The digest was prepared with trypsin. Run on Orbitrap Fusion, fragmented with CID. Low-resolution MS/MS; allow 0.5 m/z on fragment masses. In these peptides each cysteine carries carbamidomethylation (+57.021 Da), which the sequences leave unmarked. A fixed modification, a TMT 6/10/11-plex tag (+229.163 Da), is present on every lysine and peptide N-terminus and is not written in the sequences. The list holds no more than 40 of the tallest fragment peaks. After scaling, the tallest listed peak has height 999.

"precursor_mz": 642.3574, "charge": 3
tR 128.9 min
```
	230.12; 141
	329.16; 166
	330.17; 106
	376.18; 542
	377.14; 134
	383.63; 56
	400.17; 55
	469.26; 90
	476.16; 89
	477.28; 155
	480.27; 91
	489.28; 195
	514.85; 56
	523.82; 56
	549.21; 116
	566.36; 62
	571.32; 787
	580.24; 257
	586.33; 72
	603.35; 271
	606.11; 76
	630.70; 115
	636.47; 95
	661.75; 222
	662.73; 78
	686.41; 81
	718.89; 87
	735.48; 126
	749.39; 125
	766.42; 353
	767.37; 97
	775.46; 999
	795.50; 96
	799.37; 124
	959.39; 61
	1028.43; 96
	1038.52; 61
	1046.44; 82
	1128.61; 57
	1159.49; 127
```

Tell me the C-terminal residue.
K (lysine).

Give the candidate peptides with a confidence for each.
{"GGLDNICSIYNLK": "99%"}

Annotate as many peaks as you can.
y1 (376.18) | y2 (489.28) | y3 (603.35) | y4 (766.42) | y4 2+ (383.63) | b5 (686.41) | b6 (799.37) | b6 2+ (400.17) | b7 (959.39) | b7 2+ (480.27) | b8 (1046.44) | b8 2+ (523.82) | b9 (1159.49) | b9 2+ (580.24) | b10 2+ (661.75) | b11 2+ (718.89) | b12 2+ (775.46) | y3-NH3 (586.33) | y4-NH3 (749.39) | b8-H2O (1028.43) | b8-H2O 2+ (514.85) | b9-H2O 2+ (571.32) | precursor-H2O 3+ (636.47) | y1 isotope (377.14) | y4 isotope (767.37)

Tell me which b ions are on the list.
b5, b6, b7, b8, b9, b10, b11 and b12.

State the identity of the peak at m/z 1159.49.
Ion: b9. m/z: 1159.49. Corresponds to the first 9 residues (GGLDNICSI), charge 1+.

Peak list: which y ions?
y1, y2, y3 and y4.